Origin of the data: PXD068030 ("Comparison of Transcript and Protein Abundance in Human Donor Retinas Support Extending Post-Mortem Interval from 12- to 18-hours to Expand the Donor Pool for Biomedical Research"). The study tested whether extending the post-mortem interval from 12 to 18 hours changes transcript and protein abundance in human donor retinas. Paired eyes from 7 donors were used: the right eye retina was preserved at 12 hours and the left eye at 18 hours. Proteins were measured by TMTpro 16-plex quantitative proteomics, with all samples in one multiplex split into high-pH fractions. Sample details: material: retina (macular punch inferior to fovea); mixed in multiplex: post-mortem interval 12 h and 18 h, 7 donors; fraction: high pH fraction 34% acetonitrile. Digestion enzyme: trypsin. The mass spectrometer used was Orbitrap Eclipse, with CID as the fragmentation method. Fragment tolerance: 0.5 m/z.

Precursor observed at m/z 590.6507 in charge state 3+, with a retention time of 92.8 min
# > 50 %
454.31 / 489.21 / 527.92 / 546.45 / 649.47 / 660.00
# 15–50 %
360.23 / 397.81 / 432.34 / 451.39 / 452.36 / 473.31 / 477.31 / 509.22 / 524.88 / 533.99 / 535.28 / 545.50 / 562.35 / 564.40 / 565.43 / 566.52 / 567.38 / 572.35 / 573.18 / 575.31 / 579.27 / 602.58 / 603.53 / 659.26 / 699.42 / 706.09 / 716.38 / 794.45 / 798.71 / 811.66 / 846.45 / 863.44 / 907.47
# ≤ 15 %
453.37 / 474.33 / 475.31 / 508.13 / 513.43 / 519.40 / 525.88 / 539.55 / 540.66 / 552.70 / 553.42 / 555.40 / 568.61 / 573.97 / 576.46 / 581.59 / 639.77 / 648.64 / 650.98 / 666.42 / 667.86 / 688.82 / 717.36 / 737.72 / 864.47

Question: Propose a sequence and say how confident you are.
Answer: [+304.2071]-VMMQLFNEINAR
Probability correct: 99%
Other possibilities: none

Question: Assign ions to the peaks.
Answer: 649.47 b8++, 527.92 b6++, 489.21 y8++, 716.38 y6, 794.45 b4, 863.44 y7, 706.09 b9++, 907.47 b5, 473.31 y4, 535.28 b2, 360.23 y3, 432.34 y7++, 798.71 b11++, 864.47 y7 isotope, 717.36 y6 isotope, 666.42 b3, 474.33 y4 isotope

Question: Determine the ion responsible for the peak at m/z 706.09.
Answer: The ion b9++ gives the peak at m/z 706.09; it corresponds to the first 9 residues (VMMQLFNEI), charge 2+.

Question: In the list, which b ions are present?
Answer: b2, b3, b4, b5, b6, b8, b9 and b11.